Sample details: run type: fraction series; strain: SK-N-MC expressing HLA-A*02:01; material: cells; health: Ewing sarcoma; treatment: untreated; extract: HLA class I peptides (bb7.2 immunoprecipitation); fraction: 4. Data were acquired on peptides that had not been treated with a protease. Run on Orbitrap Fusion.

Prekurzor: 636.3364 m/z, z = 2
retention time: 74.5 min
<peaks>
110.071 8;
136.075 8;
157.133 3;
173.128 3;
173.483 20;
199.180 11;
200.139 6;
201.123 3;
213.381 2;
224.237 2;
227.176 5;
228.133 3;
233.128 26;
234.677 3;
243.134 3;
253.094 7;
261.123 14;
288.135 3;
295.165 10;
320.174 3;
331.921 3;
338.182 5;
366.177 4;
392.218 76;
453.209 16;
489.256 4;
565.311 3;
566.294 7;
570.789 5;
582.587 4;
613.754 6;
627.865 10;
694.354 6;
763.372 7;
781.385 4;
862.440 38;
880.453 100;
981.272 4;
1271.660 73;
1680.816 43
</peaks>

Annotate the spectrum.
110.07 → immonium H
136.08 → immonium Y
173.13 → a2
201.12 → b2
233.13 → internal PY-CO
253.09 → internal HD
261.12 → internal PY
295.17 → y2
320.17 → b3-H2O
338.18 → b3
366.18 → internal LHD
392.22 → y3
453.21 → b4
489.26 → b9^2+
566.29 → b5
570.79 → b10^2+
694.35 → b6
763.37 → b7-H2O
781.39 → b7
862.44 → b8-H2O
880.45 → b8
1271.66 → precursor

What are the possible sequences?
* SLHDIQSVPYL | very high, 99%